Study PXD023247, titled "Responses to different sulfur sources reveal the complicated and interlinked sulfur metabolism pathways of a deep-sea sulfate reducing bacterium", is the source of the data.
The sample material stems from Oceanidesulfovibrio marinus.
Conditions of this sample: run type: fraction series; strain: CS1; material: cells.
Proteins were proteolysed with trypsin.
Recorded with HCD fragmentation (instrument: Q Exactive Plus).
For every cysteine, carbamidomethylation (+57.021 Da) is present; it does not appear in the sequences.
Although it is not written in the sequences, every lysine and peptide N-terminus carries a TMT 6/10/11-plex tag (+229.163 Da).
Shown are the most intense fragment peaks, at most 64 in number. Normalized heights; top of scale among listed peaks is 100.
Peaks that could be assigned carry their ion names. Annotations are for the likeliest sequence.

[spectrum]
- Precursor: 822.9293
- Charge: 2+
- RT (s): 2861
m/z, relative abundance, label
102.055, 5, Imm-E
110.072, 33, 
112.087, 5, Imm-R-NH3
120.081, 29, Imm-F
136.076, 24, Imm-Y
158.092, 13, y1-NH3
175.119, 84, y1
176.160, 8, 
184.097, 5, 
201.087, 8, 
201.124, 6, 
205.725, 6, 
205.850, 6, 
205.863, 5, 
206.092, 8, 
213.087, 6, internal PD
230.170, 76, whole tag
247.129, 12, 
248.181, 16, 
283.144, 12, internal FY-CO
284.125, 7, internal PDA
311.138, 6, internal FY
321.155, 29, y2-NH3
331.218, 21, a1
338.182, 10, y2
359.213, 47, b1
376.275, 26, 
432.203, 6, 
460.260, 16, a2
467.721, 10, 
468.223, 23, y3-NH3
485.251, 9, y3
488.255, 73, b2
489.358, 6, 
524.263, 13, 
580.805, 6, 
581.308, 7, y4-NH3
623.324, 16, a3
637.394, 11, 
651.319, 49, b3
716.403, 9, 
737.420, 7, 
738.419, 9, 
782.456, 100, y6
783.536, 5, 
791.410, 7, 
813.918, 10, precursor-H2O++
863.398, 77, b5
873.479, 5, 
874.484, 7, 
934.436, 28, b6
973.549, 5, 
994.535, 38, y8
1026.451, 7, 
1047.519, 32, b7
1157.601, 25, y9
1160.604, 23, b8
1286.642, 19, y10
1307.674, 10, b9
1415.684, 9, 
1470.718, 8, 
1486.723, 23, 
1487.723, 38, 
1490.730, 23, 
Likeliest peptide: EEYPDALLFYR - 99%
Mods: only the fixed ones
Mass error: +2.6 ppm
Explained intensity: 72%
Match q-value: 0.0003
Measured neutral mass: 1643.844 Da